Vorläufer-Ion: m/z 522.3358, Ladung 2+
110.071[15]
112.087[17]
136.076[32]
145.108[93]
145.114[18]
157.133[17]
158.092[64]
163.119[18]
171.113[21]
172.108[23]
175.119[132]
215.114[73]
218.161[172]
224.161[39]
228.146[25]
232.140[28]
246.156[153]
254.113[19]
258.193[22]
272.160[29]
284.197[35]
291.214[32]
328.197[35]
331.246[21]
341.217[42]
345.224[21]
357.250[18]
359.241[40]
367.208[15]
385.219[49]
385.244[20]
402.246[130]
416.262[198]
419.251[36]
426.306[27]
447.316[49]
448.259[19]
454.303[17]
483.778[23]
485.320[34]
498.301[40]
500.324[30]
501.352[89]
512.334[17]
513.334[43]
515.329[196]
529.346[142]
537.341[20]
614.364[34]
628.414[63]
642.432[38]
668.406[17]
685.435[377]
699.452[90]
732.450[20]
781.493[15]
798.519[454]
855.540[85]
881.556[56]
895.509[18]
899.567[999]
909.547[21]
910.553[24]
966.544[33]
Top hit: (itraq4)-TLGILGLGR, 50%; alternatively (itraq4)-TLGIIGLGR, 50%
Identified fragments for the leading candidate: 175.119 = y1; 232.140 = y2; 345.224 = y3; 402.246 = y4; 515.329 = y5; 628.414 = y6; 685.435 = y7; 798.519 = y8; 246.156 = b1; 359.241 = b2; 416.262 = b3; 529.346 = b4; 642.432 = b5; 699.452 = b6; 158.092 = y1-NH3; 215.114 = y2-NH3; 328.197 = y3-NH3; 385.219 = y4-NH3; 498.301 = y5-NH3; 668.406 = y7-NH3; 781.493 = y8-NH3; 218.161 = a1; 331.246 = a2; 501.352 = a4; 513.334 = prec-H2O++; 171.113 = internal LG; 284.197 = internal LGI; 341.217 = internal GILG; 112.087 = imm(R-NH3); 145.108 = whole tag

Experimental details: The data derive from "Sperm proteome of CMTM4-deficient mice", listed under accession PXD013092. The sample is from Mus musculus. Recorded for this sample: material: sperm; itraq mix: Cmtm4 knockout and wild type. Proteolytic enzyme: trypsin. Mass spectrometer used: Q Exactive.